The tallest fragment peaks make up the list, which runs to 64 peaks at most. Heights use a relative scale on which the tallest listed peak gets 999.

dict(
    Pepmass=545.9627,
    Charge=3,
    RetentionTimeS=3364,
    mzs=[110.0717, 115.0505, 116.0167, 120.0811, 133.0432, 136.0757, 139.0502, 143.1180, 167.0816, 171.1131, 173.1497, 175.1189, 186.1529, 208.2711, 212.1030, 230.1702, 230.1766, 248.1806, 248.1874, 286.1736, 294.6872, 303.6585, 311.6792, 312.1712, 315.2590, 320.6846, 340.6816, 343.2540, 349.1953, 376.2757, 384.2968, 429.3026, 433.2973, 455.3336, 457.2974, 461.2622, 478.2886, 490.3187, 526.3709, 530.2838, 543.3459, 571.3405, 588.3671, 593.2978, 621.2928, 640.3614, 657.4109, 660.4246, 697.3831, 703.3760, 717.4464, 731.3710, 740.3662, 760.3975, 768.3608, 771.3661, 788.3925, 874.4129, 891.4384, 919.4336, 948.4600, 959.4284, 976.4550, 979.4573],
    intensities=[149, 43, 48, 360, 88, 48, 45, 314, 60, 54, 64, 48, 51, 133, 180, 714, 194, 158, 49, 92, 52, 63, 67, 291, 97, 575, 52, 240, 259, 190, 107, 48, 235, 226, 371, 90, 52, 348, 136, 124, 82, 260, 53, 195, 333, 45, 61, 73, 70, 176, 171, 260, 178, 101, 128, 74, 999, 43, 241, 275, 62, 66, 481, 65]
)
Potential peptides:
1) (tmt)-LNNC(cam)GMGIGGGK(tmt) 0.99
Chemical formula: C62[13C]8H120N18[15N]2O20S2 | Theoretical neutral mass: 1634.8638 Da | Explained intensity: 51% | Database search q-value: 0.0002 | From protein: Ran GTPase-activating protein 1 (RANGAP1, P46060) | Protein positions: 149-160 | Order not fixed by the main ion series: I8-G9
Peak assignments: {"788.3925": "b5", "230.1702": "cleaved tag", "976.4550": "b7", "457.2974": "b2", "490.3187": "y3", "919.4336": "b6", "731.3710": "b4", "571.3405": "b3", "891.4384": "a6", "343.2540": "b1", "433.2973": "y2", "376.2757": "y1", "703.3760": "a4", "717.4464": "y6", "760.3975": "a5", "315.2590": "a1", "133.0432": "imm. C(cam)", "543.3459": "a3", "771.3661": "b5-NH3", "660.4246": "y5", "959.4284": "b7-NH3", "948.4600": "a7", "429.3026": "a2"}

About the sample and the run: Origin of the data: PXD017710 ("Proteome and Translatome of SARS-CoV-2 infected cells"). In terms of species, the sample is from Homo sapiens. The sample: run type: fraction series; material: cells; fraction: 6. The protease used was trypsin. MS instrument: Q Exactive HF | fragmentation: HCD.